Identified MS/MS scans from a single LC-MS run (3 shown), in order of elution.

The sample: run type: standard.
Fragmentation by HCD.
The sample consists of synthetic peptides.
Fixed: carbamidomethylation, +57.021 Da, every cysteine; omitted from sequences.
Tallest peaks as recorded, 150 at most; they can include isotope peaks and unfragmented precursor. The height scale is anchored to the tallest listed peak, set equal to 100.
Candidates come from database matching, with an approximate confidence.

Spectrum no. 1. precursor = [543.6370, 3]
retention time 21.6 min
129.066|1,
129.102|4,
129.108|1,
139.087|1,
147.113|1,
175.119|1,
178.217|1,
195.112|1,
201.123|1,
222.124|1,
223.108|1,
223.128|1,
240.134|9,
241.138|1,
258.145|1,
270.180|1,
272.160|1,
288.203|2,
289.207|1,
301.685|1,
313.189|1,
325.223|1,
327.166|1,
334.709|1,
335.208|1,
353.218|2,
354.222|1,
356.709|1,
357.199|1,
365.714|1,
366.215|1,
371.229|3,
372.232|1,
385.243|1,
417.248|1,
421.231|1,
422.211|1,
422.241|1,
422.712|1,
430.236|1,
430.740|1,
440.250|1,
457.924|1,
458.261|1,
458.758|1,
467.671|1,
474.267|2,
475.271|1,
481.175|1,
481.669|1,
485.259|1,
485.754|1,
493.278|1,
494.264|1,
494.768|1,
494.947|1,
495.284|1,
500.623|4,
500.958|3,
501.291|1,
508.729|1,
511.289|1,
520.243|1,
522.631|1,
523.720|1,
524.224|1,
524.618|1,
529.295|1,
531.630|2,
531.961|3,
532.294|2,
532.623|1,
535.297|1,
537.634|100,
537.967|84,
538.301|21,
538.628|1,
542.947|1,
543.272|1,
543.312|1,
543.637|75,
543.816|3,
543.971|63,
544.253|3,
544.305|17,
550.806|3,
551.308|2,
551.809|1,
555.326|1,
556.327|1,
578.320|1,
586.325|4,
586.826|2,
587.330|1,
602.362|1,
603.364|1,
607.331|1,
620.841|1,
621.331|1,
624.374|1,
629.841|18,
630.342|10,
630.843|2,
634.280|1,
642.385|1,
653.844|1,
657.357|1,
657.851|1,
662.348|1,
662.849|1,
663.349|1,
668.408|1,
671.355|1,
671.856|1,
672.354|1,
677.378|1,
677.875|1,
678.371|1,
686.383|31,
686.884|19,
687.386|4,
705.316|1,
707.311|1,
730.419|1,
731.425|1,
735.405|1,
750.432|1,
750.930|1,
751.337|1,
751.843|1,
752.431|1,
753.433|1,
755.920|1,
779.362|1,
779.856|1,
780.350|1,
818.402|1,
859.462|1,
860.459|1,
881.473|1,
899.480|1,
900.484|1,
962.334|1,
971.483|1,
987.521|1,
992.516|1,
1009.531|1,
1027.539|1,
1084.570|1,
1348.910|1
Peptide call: EKLSALQEQKGELR (0.99)
Interpreted peaks:
537.634	precursor-H2O+++
537.967	precursor-H2O+++ iso1
543.637	precursor+++
543.971	precursor+++ iso1
686.383	y12++
538.301	precursor-H2O+++ iso2
686.884	y12++ iso1
629.841	y11++
544.305	precursor+++ iso2
630.342	y11++ iso1
240.134	b2-H2O
586.325	y10++
500.623	y13+++
687.386	y12++ iso2
550.806	y9++
500.958	y13+++ iso1
371.229	b3
288.203	y2
586.826	y10++ iso1
353.218	b3-H2O
630.843	y11++ iso2
474.267	y4
551.308	y9++ iso1
494.264	y8++
671.355	b12++
258.145	b2
365.714	y6++
671.856	b12++ iso1
662.849	b12-H2O++ iso1
602.362	y5
662.348	b12-H2O++
859.462	y7
501.291	y13+++ iso2
511.289	b5-H2O
241.138	b2-H2O iso1
440.250	b4-H2O
677.875	y12-NH3++
730.419	y6
624.374	b6-H2O
430.236	y7++
357.199	y6-NH3++
372.232	b3 iso1
458.261	b4
494.768	y8++ iso1
620.841	y11-H2O++
677.378	y12-H2O++
301.685	y5++
485.259	y8-H2O++
366.215	y6++ iso1
881.473	b8-H2O
621.331	y11-NH3++
587.330	y10++ iso2
457.924	y12+++
987.521	y8
354.222	b3-H2O iso1
475.271	y4 iso1
899.480	b8
752.431	b7-H2O
175.119	y1
485.754	y8-NH3++
1027.539	b9
421.231	y7-H2O++
603.364	y5 iso1
750.432	y13++
385.243	internal-LSAL
356.709	y6-H2O++
678.371	y12-NH3++ iso1
289.207	y2 iso1
272.160	internal-LSA
663.349	b12-H2O++ iso2
430.740	y7++ iso1
672.354	b12++ iso2
642.385	b6
529.295	b5
750.930	y13++ iso1
201.123	internal-LS
1009.531	b9-H2O
731.425	y6 iso1
900.484	b8 iso1
417.248	y3
551.809	y9++ iso2
578.320	b10++
753.433	b7-H2O iso1
860.459	y7 iso1
313.189	internal-ALQ

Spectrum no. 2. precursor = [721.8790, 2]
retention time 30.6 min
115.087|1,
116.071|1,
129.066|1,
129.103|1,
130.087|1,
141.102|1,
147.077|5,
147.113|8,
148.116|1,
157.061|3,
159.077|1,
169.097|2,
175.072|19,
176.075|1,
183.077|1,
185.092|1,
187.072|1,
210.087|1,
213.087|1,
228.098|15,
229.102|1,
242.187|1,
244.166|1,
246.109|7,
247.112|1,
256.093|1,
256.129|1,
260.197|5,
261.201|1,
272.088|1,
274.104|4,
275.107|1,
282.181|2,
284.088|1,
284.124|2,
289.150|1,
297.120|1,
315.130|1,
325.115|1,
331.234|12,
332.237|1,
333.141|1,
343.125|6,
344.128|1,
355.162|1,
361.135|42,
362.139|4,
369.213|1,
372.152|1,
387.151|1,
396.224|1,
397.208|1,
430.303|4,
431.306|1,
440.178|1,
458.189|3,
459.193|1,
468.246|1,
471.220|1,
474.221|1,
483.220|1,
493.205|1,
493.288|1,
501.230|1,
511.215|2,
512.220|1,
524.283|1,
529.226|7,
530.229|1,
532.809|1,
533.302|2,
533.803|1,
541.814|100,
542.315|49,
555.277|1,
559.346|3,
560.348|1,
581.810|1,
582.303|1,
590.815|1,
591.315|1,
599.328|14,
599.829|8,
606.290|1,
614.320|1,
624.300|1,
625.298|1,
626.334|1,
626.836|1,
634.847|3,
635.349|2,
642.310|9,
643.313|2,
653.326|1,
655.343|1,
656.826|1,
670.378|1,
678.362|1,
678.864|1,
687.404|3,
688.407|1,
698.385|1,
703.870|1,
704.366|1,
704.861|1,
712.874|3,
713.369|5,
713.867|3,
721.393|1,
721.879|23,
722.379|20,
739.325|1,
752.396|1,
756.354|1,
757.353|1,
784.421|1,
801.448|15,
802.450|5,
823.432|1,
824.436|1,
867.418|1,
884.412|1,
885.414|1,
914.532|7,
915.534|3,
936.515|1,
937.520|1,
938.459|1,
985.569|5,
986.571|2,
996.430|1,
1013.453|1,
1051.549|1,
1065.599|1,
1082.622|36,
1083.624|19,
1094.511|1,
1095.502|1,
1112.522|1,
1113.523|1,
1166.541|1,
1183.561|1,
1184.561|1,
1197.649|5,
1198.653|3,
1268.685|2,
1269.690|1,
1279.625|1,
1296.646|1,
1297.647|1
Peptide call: SSADPALNQEVALK (0.99)
Interpreted peaks:
541.814	y10++
542.315	y10++ iso1
361.135	b4
1082.622	y10
721.879	precursor++
722.379	precursor++ iso1
175.072	b2
1083.624	y10 iso1
801.448	y7
228.098	b3-H2O
599.328	y11++
331.234	y3
642.310	b7
599.829	y11++ iso1
147.113	y1
914.532	y8
246.109	b3
529.226	b6
343.125	b4-H2O
713.369	precursor-NH3++
1197.649	y11
147.077	a2
260.197	y2
985.569	y9
802.450	y7 iso1
362.139	b4 iso1
274.104	internal-SAD
430.303	y4
157.061	b2-H2O
634.847	y12++
687.404	y6
1198.653	y11 iso1
559.346	y5
915.534	y8 iso1
712.874	precursor-H2O++
458.189	b5
713.867	precursor-NH3++ iso1
284.124	internal-ADP
169.097	internal-PA
986.571	y9 iso1
635.349	y12++ iso1
643.313	b7 iso1
1268.685	y12
511.215	b6-H2O
533.302	y10-NH3++
282.181	internal-PAL
187.072	internal-AD
624.300	b7-H2O
130.087	y1-NH3
1112.522	b11
530.229	b6 iso1
1269.690	y12 iso1
440.178	b5-H2O
332.237	y3 iso1
397.208	internal-DPAL
129.103	y1-H2O
756.354	b8
355.162	internal-ADPA
590.815	y11-NH3++
1296.646	b13
678.362	y13++
688.407	y6 iso1
159.077	internal-SA
1183.561	b12
229.102	b3-H2O iso1
176.075	b2 iso1
1013.453	b10
1297.647	b13 iso1
396.224	internal-PALN
1113.523	b11 iso1
141.102	internal-PA-CO
678.864	y13++ iso1
1095.502	b11-NH3
213.087	internal-DP
533.803	y10-NH3++ iso1
653.326	internal-PALNQE
256.093	internal-SAD-H2O
884.412	b9
431.306	y4 iso1
784.421	y7-NH3
739.325	b8-NH3
560.348	y5 iso1
1065.599	y10-NH3
344.128	b4-H2O iso1
591.315	y11-NH3++ iso1
1184.561	b12 iso1
670.378	y6-NH3
185.092	internal-DP-CO
626.334	y12-NH3++
261.201	y2 iso1
532.809	y10-H2O++
459.193	b5 iso1
524.283	internal-PALNQ
493.288	y9++
996.430	b10-NH3
333.141	a4
1166.541	b12-NH3
247.112	b3 iso1
625.298	b7-H2O iso1
1279.625	b13-NH3
372.152	internal-NQE
242.187	y2-H2O
148.116	y1 iso1
757.353	b8 iso1
501.230	a6
1094.511	b11-H2O
471.220	internal-NQEV
512.220	b6-H2O iso1
275.107	internal-SAD iso1
626.836	y12-NH3++ iso1
885.414	b9 iso1

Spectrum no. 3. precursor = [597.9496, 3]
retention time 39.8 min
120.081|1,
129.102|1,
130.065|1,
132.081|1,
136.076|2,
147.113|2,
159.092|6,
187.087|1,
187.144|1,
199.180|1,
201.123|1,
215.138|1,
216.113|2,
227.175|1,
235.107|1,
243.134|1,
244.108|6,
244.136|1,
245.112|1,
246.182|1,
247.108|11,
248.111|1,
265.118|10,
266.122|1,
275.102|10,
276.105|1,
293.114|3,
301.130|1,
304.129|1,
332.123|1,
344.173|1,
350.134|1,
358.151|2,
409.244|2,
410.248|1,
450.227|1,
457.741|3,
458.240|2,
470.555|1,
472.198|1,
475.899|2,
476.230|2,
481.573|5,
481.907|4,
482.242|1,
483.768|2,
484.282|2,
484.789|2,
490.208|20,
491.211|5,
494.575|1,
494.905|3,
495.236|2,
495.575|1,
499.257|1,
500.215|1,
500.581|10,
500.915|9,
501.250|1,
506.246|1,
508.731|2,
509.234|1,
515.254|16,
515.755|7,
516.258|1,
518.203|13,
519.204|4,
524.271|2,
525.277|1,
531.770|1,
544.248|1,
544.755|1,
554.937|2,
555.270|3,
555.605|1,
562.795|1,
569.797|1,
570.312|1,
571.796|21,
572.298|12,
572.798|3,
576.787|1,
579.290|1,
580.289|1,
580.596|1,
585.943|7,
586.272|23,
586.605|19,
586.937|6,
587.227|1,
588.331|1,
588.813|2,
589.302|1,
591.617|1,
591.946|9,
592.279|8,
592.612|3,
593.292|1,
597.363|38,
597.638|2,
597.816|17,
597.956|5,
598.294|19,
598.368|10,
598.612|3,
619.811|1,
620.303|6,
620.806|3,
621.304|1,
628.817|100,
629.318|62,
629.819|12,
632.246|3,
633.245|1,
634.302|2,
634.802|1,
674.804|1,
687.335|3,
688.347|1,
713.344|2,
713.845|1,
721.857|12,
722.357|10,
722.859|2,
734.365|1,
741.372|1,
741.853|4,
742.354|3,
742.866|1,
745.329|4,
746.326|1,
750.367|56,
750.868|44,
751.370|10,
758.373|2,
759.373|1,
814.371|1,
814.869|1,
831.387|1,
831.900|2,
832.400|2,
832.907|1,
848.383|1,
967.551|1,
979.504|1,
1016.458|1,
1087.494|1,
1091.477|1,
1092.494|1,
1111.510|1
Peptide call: EYGWNLDRAYDYVK (0.99)
Interpreted peaks:
628.817	y10++
629.318	y10++ iso1
750.367	y12++
750.868	y12++ iso1
571.796	y9++
515.254	y8++
518.203	b4-H2O
572.298	y9++ iso1
721.857	y11++
629.819	y10++ iso2
751.370	y12++ iso2
265.118	a2
722.357	y11++ iso1
500.581	y12+++
275.102	b2-H2O
500.915	y12+++ iso1
591.946	precursor-H2O+++
592.279	precursor-H2O+++ iso1
515.755	y8++ iso1
244.108	internal-GW
620.303	y10-NH3++
159.092	imm W
481.573	y11+++
481.907	y11+++ iso1
741.853	y12-NH3++
745.329	b6-H2O
519.204	b4-H2O iso1
620.806	y10-NH3++ iso1
293.114	b2
555.270	y13+++ iso1
457.741	y7++
592.612	precursor-H2O+++ iso2
687.335	y5
632.246	b5-H2O
572.798	y9++ iso2
742.354	y12-NH3++ iso1
409.244	y3
554.937	y13+++
832.400	y13++ iso1
136.076	imm Y
722.859	y11++ iso2
713.344	y11-NH3++
831.900	y13++
758.373	y6
216.113	internal-GW-CO
358.151	internal-GWN
508.731	b8-H2O++
458.240	y7++ iso1
524.271	y4
147.113	y1
746.326	b6-H2O iso1
501.250	y12+++ iso2
509.234	b8-H2O++ iso1
516.258	y8++ iso2
266.122	a2 iso1
1087.494	b9-H2O
713.845	y11-NH3++ iso1
482.242	y11+++ iso2
276.105	b2-H2O iso1
621.304	y10-NH3++ iso2
129.102	y1-H2O
332.123	b3-H2O
619.811	y10-H2O++
555.605	y13+++ iso2
633.245	b5-H2O iso1
350.134	b3
544.248	b9-H2O++
301.130	internal-WN
344.173	y5++
525.277	y4 iso1
1016.458	b8-H2O
235.107	internal-AY
759.373	y6 iso1
832.907	y13++ iso2
246.182	y2
506.246	y8-H2O++
410.248	y3 iso1
544.755	b9-H2O++ iso1
562.795	y9-H2O++
245.112	internal-GW iso1